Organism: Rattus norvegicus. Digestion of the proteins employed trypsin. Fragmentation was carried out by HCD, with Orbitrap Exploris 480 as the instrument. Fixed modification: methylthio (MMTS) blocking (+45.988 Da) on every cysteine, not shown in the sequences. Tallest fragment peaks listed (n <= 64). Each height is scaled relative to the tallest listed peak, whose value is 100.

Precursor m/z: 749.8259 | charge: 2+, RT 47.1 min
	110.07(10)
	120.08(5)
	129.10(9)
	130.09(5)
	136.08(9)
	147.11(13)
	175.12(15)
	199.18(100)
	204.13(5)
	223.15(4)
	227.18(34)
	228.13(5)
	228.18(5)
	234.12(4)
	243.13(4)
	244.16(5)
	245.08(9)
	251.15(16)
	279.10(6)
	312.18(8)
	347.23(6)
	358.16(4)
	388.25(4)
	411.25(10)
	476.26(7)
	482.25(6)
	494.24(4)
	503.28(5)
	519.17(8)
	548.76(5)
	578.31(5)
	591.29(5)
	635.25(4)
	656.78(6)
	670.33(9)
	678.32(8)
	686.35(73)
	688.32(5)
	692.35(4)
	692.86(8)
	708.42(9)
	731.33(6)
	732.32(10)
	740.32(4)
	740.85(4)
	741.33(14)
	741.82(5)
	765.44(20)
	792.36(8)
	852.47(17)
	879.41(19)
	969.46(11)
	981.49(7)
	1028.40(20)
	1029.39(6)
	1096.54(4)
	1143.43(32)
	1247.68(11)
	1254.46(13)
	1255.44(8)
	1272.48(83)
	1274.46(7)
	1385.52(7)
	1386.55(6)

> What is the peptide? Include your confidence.
IIEDCSNSDETVK
Certainty: confident, 99%

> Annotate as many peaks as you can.
129.10 → y1-H2O
130.09 → y1-NH3
147.11 → y1
199.18 → a2
227.18 → b2
228.18 → b2 isotope
243.13 → internal IE
245.08 → internal ED
347.23 → y3
358.16 → internal IED
879.41 → y8
1028.40 → y9
1143.43 → y10
1254.46 → y11-H2O
1255.44 → y11-NH3
1272.48 → y11

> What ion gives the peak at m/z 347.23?
Assignment for m/z 347.23: y3, i.e. the last 3 residues (TVK), charge 1+.

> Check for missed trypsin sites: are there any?
None.